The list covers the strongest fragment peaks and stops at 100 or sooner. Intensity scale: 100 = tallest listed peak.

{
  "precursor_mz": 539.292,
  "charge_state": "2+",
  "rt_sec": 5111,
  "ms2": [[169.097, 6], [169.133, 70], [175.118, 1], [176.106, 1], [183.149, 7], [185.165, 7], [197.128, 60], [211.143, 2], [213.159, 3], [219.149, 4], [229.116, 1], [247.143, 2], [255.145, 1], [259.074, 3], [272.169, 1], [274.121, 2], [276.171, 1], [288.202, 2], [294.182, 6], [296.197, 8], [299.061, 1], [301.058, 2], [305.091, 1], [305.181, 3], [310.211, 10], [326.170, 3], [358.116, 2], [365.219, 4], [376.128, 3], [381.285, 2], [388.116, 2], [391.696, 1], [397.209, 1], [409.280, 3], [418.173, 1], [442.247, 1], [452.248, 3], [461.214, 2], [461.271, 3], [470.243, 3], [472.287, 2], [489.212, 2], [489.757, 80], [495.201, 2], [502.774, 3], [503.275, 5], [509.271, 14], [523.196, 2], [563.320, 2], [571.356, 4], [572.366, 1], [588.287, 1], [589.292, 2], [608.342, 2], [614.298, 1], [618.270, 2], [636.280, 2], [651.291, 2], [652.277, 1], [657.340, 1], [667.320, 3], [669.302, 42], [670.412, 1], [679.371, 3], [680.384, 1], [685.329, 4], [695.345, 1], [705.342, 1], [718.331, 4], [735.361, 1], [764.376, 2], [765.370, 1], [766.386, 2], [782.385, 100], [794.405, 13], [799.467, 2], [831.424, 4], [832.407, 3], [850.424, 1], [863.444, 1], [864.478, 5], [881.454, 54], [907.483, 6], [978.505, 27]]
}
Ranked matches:
#1 VPVLC(+57.02)GSAFK: near certain, 99%
Chemical formula: C49H80N12O13S | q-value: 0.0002 | Species: Aquifex aeolicus | Observed mass: 1076.569 Da | Cleavage: one end was not made by the enzyme | Order not fixed by the main ion series: F9-K10
Labelled peaks:
- y2, 294.182
- y3, 365.219
- y4, 452.248
- y5, 509.271
- y6, 669.302
- y7, 782.385
- y7(2+), 391.696
- y8, 881.454
- y9, 978.505
- y9(2+), 489.757
- b2, 197.128
- b3, 296.197
- b4, 409.280
- y2-18, 276.171
- y6-18, 651.291
- y6-17, 652.277
- y7-18, 764.376
- y8-18, 863.444
- b8-18, 766.386
- a2, 169.133
- a4, 381.285
- int(VL-28), 185.165
- int(VL), 213.159
- int(LC(+57.02)), 274.121
- int(C(+57.02)GS), 305.091
- int(PVL), 310.211
- int(C(+57.02)GSA), 376.128
- int(LC(+57.02)GS), 418.173
- int(PVLC(+57.02)), 470.243
- int(PVLC(+57.02)GS), 614.298

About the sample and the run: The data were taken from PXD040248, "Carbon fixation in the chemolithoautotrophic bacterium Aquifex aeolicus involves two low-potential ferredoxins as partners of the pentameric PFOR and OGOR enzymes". Sample source (organism): Aquifex aeolicus. Recorded for this sample: strain: VF5; material: cells; medium: SME mineral medium with thiosulfate under H2/CO2; time: late exponential phase; extract: total protein extract (5% SDS), S-Trap digestion. Protease for the digest: trypsin. Instrument: Q Exactive; fragmentation: HCD.